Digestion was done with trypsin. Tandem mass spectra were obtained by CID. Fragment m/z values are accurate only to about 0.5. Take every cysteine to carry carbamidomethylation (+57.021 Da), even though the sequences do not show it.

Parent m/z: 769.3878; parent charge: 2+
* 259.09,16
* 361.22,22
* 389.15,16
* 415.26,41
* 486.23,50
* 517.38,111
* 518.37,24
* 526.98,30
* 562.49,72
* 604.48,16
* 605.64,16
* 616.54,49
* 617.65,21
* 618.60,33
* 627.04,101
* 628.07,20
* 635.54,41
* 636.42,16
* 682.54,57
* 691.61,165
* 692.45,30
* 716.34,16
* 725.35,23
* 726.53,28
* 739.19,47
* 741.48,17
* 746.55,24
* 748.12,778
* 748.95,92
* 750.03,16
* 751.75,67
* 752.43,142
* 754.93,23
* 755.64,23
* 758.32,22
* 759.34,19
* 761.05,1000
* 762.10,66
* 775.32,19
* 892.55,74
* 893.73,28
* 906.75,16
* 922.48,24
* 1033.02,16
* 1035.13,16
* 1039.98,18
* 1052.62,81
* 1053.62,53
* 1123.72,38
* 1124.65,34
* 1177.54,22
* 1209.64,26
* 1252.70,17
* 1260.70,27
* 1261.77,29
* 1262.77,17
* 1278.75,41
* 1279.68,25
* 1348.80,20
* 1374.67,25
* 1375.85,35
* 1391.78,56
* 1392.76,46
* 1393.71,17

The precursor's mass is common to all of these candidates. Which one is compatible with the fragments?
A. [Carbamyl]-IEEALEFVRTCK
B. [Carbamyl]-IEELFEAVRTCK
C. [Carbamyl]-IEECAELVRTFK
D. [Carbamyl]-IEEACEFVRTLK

It is D, [Carbamyl]-IEEACEFVRTLK. Ion matches (b and y): 11 for A, 8 for B, 9 for C and 18 for D.

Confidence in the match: 90%
Peak assignments:
- 361.22: y3
- 415.26: b3
- 486.23: b4
- 517.38: y4
- 518.37: y4+i
- 526.98: y8^2
- 562.49: y9^2
- 616.54: y5
- 617.65: y5+i
- 627.04: y10^2
- 691.61: y11^2
- 746.55: y6-17
- 758.32: b6-17
- 775.32: b6
- 892.55: y7
- 893.73: y7+i
- 922.48: b7
- 1052.62: y8
- 1053.62: y8+i
- 1123.72: y9
- 1177.54: b9
- 1260.70: b10-18
- 1261.77: b10-17
- 1262.77: b10-17+i
- 1278.75: b10
- 1279.68: b10+i
- 1374.67: b11-17
- 1391.78: b11
- 1392.76: b11+i